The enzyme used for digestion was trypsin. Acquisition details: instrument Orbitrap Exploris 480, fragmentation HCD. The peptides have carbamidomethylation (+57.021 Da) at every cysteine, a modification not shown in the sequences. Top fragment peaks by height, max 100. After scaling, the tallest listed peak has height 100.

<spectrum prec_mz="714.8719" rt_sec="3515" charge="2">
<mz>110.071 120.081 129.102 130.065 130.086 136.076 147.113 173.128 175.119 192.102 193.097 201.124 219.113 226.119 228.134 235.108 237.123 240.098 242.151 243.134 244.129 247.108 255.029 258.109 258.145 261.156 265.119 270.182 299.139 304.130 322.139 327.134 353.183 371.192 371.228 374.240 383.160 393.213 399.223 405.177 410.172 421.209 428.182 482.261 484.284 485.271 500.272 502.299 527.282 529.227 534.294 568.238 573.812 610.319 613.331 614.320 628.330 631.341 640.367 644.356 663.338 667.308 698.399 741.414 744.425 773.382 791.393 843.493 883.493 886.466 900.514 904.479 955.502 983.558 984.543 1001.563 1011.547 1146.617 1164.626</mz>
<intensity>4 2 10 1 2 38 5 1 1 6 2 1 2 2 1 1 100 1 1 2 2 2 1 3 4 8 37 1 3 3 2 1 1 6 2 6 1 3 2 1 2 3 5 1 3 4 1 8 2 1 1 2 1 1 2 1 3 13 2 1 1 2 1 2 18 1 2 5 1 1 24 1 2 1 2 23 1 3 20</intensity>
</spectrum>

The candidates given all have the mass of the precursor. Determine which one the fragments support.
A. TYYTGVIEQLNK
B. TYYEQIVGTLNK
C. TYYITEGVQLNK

A
Matched b and y ion counts: 13 for A, 7 for B and 8 for C.

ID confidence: secure, 99%
Annotation: 147.113 = y1, 261.156 = y2, 374.240 = y3, 502.299 = y4, 631.341 = y5, 744.425 = y6, 843.493 = y7, 900.514 = y8, 1001.563 = y9, 1164.626 = y10, 265.119 = b2, 428.182 = b3, 529.227 = b4, 129.102 = y1-H2O, 130.086 = y1-NH3, 244.129 = y2-NH3, 484.284 = y4-H2O, 485.271 = y4-NH3, 613.331 = y5-H2O, 614.320 = y5-NH3, 883.493 = y8-NH3, 983.558 = y9-H2O, 984.543 = y9-NH3, 1146.617 = y10-H2O, 573.812 = y10-H2O++, 247.108 = b2-H2O, 410.172 = b3-H2O, 568.238 = b5-H2O, 667.308 = b6-H2O, 237.123 = a2, 228.134 = internal-LN, 240.098 = internal-EQ-H2O, 242.151 = internal-QL, 243.134 = internal-IE, 258.109 = internal-EQ, 258.145 = internal-TGV, 270.182 = internal-GVI, 299.139 = internal-YY-CO, 304.130 = internal-YTG-H2O, 322.139 = internal-YTG, 327.134 = internal-YY, 353.183 = internal-IEQ-H2O, 371.192 = internal-IEQ, 371.228 = internal-TGVI, 399.223 = internal-GVIE, 421.209 = internal-YTGV, 136.076 = Y immonium